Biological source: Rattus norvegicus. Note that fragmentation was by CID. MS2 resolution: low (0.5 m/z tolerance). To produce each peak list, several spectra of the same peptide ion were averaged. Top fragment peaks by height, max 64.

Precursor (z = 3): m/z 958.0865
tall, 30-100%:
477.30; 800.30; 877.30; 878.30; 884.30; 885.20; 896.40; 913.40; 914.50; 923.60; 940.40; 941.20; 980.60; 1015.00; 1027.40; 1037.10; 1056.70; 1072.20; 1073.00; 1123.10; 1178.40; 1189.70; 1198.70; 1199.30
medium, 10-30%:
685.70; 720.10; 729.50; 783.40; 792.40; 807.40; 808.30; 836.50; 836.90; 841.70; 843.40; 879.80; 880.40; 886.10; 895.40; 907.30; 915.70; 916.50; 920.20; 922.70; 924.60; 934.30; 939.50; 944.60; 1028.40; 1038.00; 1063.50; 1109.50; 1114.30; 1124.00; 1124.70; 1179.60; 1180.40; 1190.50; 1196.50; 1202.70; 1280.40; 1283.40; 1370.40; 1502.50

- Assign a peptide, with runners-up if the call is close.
  1. EALSNLTALNSSDGESSSDSDSDISENK | 99%

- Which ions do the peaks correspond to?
  y4 477.30
y7 792.40
y8 907.30
y10 1109.50
y11 1196.50
y12 1283.40
y13 1370.40
y13 2+ 685.70
y16 2+ 836.50
y17 2+ 879.80
y18 2+ 923.60
y19 2+ 980.60
y20 2+ 1037.10
y21 2+ 1072.20
y22 2+ 1123.10
y25 2+ 1280.40
b8 800.30
b9 913.40
b10 1027.40
b15 1502.50
b19 2+ 940.40
b24 2+ 1198.70
y21-H2O 2+ 1063.50
b9-H2O 895.40
b9-NH3 896.40
b24-H2O 2+ 1189.70
b10 iso1 1028.40